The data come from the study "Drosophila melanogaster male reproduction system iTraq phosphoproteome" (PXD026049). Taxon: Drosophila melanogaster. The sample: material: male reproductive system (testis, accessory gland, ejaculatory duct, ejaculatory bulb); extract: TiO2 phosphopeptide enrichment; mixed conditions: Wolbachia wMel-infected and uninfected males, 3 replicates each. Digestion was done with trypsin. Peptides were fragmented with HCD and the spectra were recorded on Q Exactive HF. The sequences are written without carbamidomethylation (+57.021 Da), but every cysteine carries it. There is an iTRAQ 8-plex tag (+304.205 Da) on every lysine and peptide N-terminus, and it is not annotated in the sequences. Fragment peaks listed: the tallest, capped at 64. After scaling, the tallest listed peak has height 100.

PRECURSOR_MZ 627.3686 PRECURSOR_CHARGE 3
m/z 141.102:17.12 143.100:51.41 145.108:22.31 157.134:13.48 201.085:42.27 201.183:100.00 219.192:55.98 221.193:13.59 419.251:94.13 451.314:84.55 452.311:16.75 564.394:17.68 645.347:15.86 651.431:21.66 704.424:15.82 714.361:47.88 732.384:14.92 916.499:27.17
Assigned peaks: AE internal 201.085, b1 419.251, y1 451.314, y2 564.394, b3 645.347, y3 651.431, b4-H2O 714.361, b4 732.384, b6 916.499
Possible identities:
- NPESLALAESIK | 99%
Modified residues: only the fixed ones
Elemental formula: C69[13C]14H142N20[15N]2O26
Explained intensity: 54%
Species: Drosophila melanogaster
Precursor neutral mass: 1879.084 Da
Stretches of unproven order: P2-E3, L5-A6, L7-E9